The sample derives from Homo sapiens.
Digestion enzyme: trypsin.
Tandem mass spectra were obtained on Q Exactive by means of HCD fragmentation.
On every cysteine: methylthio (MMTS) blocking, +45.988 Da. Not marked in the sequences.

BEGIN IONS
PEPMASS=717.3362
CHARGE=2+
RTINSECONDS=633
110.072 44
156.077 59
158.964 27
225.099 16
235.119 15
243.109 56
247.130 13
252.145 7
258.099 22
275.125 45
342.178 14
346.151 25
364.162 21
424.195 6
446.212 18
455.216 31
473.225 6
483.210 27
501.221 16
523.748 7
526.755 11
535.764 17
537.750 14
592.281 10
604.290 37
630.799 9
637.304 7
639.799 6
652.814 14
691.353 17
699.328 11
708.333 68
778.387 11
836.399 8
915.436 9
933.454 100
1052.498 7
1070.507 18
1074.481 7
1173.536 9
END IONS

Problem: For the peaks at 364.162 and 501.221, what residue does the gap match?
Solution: The residue matching the gap of 137.059 is histidine (H), residue mass 137.059.

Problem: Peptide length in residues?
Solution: 13 amino acid residues.

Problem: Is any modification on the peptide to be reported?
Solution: No, there is none to report.

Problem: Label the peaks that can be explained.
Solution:
110.072 immonium H
156.077 y1
225.099 y2-H2O
235.119 internal PH
243.109 y2
247.130 internal HH-CO
275.125 internal HH
342.178 y3
346.151 b3-H2O
364.162 b3
424.195 internal QTGH
473.225 a4
483.210 b4-H2O
501.221 b4
526.755 y10-H2O(2+)
535.764 y10(2+)
537.750 b10-H2O(2+)
592.281 internal PAQTGH
604.290 y11(2+)
630.799 b12-H2O(2+)
637.304 y6
639.799 b12(2+)
652.814 y12(2+)
708.333 prec-H2O(2+)
836.399 y8
915.436 y9-H2O
933.454 y9
1052.498 y10-H2O
1070.507 y10
1074.481 b10-H2O

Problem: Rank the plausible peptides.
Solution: {"EPHHPAQTGHVSH": "99%"}

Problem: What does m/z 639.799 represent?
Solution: The peak at m/z 639.799 is the ion b12(2+), which here means the first 12 residues (EPHHPAQTGHVS), charge 2+.

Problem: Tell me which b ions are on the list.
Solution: b3, b4 and b12.

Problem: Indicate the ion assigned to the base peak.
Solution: m/z 933.454 corresponds to y9, i.e. the last 9 residues (PAQTGHVSH), charge 1+.